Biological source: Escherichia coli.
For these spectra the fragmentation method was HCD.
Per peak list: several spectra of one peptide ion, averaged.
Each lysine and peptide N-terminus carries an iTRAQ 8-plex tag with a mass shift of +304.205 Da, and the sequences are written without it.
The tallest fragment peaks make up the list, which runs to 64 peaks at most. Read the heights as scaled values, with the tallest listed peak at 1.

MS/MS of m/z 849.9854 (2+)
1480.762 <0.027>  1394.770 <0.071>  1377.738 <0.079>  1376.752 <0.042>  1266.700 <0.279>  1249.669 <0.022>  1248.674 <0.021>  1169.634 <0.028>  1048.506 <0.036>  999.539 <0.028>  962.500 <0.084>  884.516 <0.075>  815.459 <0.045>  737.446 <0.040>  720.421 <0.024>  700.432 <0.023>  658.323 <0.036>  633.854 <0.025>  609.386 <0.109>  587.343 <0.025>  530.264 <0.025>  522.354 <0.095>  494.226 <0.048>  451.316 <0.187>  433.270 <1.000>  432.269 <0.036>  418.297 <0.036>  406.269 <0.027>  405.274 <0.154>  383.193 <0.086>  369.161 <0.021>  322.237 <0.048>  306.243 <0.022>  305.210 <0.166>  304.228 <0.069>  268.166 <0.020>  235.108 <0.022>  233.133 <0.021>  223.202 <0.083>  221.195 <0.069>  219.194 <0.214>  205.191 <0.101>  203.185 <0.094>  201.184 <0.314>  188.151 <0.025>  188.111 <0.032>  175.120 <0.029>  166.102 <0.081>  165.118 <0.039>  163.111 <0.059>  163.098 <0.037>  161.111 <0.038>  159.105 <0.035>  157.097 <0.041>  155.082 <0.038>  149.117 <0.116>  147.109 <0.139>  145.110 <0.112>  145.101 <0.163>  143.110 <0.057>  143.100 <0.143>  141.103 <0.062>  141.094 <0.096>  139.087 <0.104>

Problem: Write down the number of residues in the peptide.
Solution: Its length is 10 residues.

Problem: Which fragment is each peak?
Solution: int(PG) 155.082, int(PGL) 268.166, cleaved tag 305.210, int(PGLD) 383.193, a1 405.274, b1 433.270, y1 451.316, y2 522.354, int(PGLDF) 530.264, b3 587.343, y3 609.386, y9++ 633.854, int(PGLDFQ) 658.323, b4 700.432, y4-NH3 720.421, y4 737.446, b5 815.459, y5 884.516, y6 999.539, y8 1169.634, y9-NH3 1249.669, y9 1266.700

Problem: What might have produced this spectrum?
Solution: QPGLDFQSAK
Assignment confidence: high, 99%
Runners-up: -

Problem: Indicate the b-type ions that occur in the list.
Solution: b1, b3, b4 and b5.

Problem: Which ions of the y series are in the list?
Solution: y1, y2, y3, y4, y5, y6, y8 and y9.

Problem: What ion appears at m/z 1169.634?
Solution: m/z 1169.634: y8, the last 8 residues (GLDFQSAK), charge 1+.

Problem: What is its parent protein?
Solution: Protein translocase subunit SecY (secY, P0AGA2), residues 4 to 13.